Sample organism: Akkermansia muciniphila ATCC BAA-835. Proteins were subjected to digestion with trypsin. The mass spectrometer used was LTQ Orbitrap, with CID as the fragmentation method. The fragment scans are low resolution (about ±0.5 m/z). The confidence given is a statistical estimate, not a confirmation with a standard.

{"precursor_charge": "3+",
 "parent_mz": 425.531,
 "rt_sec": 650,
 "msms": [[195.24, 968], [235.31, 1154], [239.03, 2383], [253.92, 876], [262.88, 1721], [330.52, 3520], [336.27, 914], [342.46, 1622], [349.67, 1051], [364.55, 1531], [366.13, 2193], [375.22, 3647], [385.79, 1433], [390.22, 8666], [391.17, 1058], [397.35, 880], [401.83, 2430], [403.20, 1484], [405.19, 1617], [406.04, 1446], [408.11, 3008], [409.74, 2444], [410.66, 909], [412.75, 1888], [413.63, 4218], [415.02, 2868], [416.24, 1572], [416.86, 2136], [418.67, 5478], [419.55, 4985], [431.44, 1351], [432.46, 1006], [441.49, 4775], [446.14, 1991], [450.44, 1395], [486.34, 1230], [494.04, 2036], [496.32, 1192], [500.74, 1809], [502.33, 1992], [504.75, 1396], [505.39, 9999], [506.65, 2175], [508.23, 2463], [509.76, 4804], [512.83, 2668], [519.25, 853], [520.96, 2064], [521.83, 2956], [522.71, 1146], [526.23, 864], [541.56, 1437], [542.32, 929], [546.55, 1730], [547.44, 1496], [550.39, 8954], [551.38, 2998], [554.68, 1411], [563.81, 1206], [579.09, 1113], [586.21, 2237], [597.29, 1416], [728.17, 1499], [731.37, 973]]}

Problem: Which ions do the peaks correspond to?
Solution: b2 239.03; y3 375.22; y4 446.14; b10(2+) 486.34; b5-18 508.23; b5 526.23; b6 597.29; b7 728.17

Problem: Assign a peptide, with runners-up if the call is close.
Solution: THDATAMTAAER, high

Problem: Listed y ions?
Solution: y3 and y4.